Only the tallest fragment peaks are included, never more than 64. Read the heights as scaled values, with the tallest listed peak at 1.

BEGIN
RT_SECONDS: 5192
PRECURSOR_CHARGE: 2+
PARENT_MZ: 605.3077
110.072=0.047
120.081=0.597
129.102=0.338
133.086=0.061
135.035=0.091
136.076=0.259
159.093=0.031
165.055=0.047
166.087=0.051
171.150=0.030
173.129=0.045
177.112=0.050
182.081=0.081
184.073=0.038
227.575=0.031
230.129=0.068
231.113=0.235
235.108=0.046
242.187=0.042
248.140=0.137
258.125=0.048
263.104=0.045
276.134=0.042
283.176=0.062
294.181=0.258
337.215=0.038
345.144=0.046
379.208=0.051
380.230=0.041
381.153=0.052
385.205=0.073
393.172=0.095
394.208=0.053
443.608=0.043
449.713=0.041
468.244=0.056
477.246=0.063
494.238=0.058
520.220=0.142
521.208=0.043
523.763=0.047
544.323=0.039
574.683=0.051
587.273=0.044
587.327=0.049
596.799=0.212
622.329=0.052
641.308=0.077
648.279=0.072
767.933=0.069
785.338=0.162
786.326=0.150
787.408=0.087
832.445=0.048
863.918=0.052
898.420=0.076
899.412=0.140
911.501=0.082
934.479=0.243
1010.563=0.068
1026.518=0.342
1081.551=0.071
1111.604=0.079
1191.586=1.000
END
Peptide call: QFFDQHLKF (confidence 99%)
Modified residues: none
Elemental formula: C59H80N14O14
Precursor error: +2.5 ppm
Share of listed intensity explained: 50%
Cleavages seen: 6 of 8
Source protein: Alpha-1,3-mannosyl-glycoprotein 2-beta-N-acetylglucosaminyltransferase (MGAT1, P26572)
Position in protein: 323-331
Taxon: Homo sapiens
Measured neutral mass: 1208.601 Da
Order not fixed by the main ion series: D4-Q5, H6-L7
Ion assignments: 166.087 y1, 294.181 y2, 544.323 y4, 787.408 y6, 394.208 y6^2, 934.479 y7, 1081.551 y8, 276.134 b2, 385.205 y6-H2O^2, 258.125 b2-H2O, 520.220 b4-H2O, 521.208 b4-NH3, 648.279 b5-H2O, 785.338 b6-H2O, 786.326 b6-NH3, 393.172 b6-H2O^2, 898.420 b7-H2O, 899.412 b7-NH3, 449.713 b7-H2O^2, 1026.518 b8-H2O, 248.140 a2, 596.799 precursor-NH3^2, 235.108 int. FD-CO, 242.187 int. LK, 263.104 int. FD, 379.208 int. QHL, 381.153 int. DQH, 494.238 int. DQHL, 110.072 imm(H), 120.081 imm(F)

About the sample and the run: The sample comes from Homo sapiens. Frozen tumour tissue was homogenised and lysed in CHAPS. MHC I complexes were immunoprecipitated with W6/32, eluted with acid and peptides desalted on C18 stage tips. Runs used a nanoLC Aurora 25 cm C18 column with a 106 min gradient on an Orbitrap Ascend in DDA mode. Recorded for this sample: material: primary tumor tissue (colon); clinical group: colorectal adenocarcinoma; extract: HLA class I peptides (W6/32 immunoprecipitation). No enzymatic digestion preceded the measurement of these peptides. The mass spectrometer was Orbitrap Ascend.